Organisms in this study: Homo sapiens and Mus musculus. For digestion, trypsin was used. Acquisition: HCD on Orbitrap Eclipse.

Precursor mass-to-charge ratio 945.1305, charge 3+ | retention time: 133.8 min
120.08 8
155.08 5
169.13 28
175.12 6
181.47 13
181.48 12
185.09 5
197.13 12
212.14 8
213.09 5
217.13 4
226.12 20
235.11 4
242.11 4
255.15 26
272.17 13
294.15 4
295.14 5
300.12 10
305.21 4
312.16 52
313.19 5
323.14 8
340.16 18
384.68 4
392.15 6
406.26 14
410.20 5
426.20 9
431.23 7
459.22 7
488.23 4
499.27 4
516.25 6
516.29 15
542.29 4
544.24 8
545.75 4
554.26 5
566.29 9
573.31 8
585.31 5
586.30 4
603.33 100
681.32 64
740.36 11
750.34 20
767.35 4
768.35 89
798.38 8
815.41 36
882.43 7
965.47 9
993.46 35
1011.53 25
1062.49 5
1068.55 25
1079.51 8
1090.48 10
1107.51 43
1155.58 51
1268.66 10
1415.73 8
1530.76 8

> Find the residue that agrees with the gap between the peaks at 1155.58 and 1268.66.
The two peaks differ by 113.08; this matches leucine or isoleucine (L/I), residue mass 113.08.

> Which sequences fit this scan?
[TMTpro]-TC[Carbamidomethyl]DSPQNPVDFISGPVPDSPFPR
Confidence in the match: secure, 99%

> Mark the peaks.
y5	603.33
b4	768.35
b3	681.32
int. PVD	312.16
y11	1155.58
b7	1107.51
y7	815.41
b6	993.46
int. PV-CO	169.13
y2-NH3	255.15
y9	1011.53
y10	1068.55
b4-H2O	750.34
int. PQ	226.12
int. PQN	340.16
y4	516.29
b1	406.26
y2	272.17
int. PV	197.13
a4	740.36
y12	1268.66
int. DSP	300.12
b7-NH3	1090.48
a6	965.47
int. NPVD	426.20
b2	566.29
immonium F	120.08
y7-NH3	798.38
int. PDSPF	544.24
a7	1079.51
y13	1415.73
y14	1530.76
int. PVDF	459.22
y1	175.12
int. GP	155.08
int. PD	213.09
int. SP	185.09
y5-H2O	585.31
y4-NH3	499.27
int. SGP	242.11
y5-NH3	586.30
cleaved tag	305.21

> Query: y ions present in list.
y1, y2, y4, y5, y7, y9, y10, y11, y12, y13 and y14.

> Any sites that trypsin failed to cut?
Zero.

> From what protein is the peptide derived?
Ubiquitin carboxyl-terminal hydrolase 10 (Usp10, P52479, Mus musculus), residues 205 to 227.

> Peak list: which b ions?
b1, b2, b3, b4, b6 and b7.